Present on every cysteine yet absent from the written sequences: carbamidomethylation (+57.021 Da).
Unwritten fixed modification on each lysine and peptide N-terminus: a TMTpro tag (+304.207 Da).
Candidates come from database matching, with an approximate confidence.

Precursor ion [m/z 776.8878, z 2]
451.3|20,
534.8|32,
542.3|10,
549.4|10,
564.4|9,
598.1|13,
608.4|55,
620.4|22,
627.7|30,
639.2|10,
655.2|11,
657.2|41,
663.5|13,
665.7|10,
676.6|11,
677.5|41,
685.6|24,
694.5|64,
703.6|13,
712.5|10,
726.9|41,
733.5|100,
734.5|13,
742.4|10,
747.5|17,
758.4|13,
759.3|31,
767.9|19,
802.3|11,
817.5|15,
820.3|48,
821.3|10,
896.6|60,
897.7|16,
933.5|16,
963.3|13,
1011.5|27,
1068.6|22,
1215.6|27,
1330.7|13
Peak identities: {"542.3": "y_5", "657.2": "y_6", "820.3": "y_7", "933.5": "y_8", "549.4": "b_2", "620.4": "b_3", "733.5": "b_4", "896.6": "b_5", "1011.5": "b_6", "1068.6": "b_7", "1215.6": "b_8", "1330.7": "b_9", "639.2": "y_6-18", "802.3": "y_7-18", "767.9": "precursor-18^2", "734.5": "b_4 13C", "821.3": "y_7 13C", "897.7": "b_5 13C"}
What it could be: {"MLAIYDGFDGF": "99%"}
Modifications: only the fixed ones
Chemical formula: C67[13C]7H106N12[15N]2O20S
Calculated monoisotopic mass: 1551.7604 Da
Mass error: +0.4 ppm
Bond coverage: 8 of 10
Organism: Homo sapiens
Peptide ends: one end was not made by the enzyme

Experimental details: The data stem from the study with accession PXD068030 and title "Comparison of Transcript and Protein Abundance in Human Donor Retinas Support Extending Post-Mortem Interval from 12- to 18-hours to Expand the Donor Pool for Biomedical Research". Organism: Homo sapiens. The peptides result from digestion with trypsin. The spectra come from Orbitrap Eclipse, and fragmentation was by CID. Low-resolution MS/MS; allow 0.5 m/z on fragment masses.